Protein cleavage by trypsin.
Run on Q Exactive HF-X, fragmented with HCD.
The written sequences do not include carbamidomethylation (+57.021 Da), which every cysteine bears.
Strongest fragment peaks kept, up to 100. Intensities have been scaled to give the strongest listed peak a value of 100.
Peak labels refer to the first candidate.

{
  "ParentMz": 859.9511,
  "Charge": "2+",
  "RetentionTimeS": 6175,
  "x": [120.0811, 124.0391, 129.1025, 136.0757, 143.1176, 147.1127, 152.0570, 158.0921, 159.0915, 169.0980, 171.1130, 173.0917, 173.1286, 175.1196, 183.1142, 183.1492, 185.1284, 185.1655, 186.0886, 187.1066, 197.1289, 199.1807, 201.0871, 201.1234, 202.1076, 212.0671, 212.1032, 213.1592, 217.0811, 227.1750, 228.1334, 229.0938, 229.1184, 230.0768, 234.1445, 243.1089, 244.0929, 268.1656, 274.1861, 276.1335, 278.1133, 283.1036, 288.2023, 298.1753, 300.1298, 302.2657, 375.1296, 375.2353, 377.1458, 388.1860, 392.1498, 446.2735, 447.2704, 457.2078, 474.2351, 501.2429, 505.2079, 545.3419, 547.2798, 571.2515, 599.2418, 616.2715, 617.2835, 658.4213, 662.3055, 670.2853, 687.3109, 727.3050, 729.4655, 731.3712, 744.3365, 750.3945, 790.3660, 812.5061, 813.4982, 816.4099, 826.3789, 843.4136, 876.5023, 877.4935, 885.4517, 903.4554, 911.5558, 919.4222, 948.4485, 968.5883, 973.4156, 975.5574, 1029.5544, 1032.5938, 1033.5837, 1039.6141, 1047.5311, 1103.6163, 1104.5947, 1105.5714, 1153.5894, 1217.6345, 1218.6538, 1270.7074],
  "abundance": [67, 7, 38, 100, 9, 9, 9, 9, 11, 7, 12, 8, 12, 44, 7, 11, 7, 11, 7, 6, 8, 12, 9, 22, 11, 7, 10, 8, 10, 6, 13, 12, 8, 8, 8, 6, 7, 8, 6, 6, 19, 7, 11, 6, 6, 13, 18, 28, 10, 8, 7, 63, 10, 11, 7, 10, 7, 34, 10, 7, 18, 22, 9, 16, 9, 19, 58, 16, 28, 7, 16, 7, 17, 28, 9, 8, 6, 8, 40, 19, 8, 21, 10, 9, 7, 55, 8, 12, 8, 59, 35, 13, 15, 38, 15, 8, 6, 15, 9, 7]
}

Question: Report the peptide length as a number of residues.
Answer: Residues: 16.

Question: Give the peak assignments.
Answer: {"y1 +R": 175.1196, "y2 +L": 288.2023, "y3 +S": 375.2353, "y4 +A": 446.2735, "y5 +V": 545.3419, "y6 +L": 658.4213, "y7 +A": 729.4655, "y8 +M[+15.9949]": 876.5023, "y9 +V": 975.5574, "y10 +G": 1032.5938, "y11 +A": 1103.6163, "b3 +[-17.0265]-QLY": 388.1860, "b5 +NN": 616.2715, "b6 +A": 687.3109, "b7 +G": 744.3365, "b8 +V": 843.4136, "y1-NH3": 158.0921, "y8-CH4SO": 812.5061, "y10-CH4SO": 968.5883, "b5-NH3": 599.2418, "b6-NH3": 670.2853, "b7-NH3": 727.3050, "b8-NH3": 826.3789, "b9-NH3": 973.4156, "a2": 197.1289, "internal VA-CO": 143.1176, "internal VA": 171.1130, "internal SL-CO": 173.1286, "internal SL-H2O": 183.1142, "internal AL": 185.1284, "internal LV-CO": 185.1655, "internal NA": 186.0886, "internal SL": 201.1234, "internal LV": 213.1592, "internal AGV": 228.1334, "internal NN": 229.0938, "internal NAG": 243.1089, "internal YN": 278.1133, "internal NNA": 300.1298, "imm. Y": 136.0757}

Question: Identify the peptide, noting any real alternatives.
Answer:
  [-17.0265]-QLYNNAGVM[+15.9949]ALVASLR: firm

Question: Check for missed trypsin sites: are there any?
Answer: No missed sites.

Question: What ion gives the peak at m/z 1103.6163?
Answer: Peak m/z 1103.6163 -> y11: the last 11 residues (AGVMALVASLR), charge 1+.

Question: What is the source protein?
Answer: SPX domain-containing protein (Esi_0070_0005, D8LS38), residues 128 to 143.

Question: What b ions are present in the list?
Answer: b3, b5, b6, b7 and b8.